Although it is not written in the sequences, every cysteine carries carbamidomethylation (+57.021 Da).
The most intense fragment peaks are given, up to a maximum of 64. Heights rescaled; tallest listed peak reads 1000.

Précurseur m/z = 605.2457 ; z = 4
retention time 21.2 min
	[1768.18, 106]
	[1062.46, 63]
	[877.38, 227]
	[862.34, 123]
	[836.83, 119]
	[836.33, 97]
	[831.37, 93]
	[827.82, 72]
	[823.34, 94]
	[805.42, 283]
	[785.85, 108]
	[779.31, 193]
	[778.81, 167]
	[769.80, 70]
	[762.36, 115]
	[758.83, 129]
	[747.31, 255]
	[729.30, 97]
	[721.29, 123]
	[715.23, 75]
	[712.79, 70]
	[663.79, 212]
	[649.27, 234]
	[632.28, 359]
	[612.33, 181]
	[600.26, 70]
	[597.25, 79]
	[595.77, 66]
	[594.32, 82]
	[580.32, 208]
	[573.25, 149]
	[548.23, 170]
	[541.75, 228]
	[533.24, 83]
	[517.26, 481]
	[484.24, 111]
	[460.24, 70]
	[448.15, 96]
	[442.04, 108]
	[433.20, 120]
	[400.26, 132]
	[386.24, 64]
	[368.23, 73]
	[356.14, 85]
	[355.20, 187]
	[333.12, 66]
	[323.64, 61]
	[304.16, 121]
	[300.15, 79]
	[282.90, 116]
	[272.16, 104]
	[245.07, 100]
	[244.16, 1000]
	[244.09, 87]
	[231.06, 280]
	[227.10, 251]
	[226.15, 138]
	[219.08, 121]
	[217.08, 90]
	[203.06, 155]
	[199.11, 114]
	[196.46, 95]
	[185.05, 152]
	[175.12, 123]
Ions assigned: 244.16 (y2); 460.24 (y4); 517.26 (y5); 632.28 (y6); 747.31 (y7); 862.34 (y8); 386.24 (b3); 612.33 (b5); 355.20 (b6^2); 484.24 (b8^2); 541.75 (b9^2); 663.79 (b11^2); 721.29 (b12^2); 778.81 (b13^2); 836.33 (b14^2); 226.15 (y2-H2O); 729.30 (y7-H2O); 368.23 (b3-H2O); 594.32 (b5-H2O); 533.24 (b9-NH3^2); 712.79 (b12-NH3^2); 769.80 (b13-H2O^2); 827.82 (b14-NH3^2); 199.11 (internal-EP-CO); 203.06 (internal-DD-CO); 217.08 (internal-SE); 227.10 (internal-EP); 231.06 (internal-DD); 245.07 (internal-ED); 356.14 (internal-EPE); 715.23 (internal-PEEDED); 779.31 (b13^2 iso1); 836.83 (b14^2 iso1)
Peptide: KKEPEPEEDEDDDDDDGSEPK
Confidence in the match: 99%
Modifications: none
Chemical formula: C96H144N24O49
Calculated monoisotopic mass: 2416.9514 Da
Explained intensity: 61%
Bond coverage: 13 of 20
Observed mass: 2416.954 Da
Order not shown by the fragments: K1-E3, P4-E5, E10-D11, S18-E19, P20-K21

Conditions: Sample organism: Sparus aurata. Conditions of this sample: material: skin mucus; treatment: hypoxia. Protease used: trypsin. Acquisition was done on Q Exactive.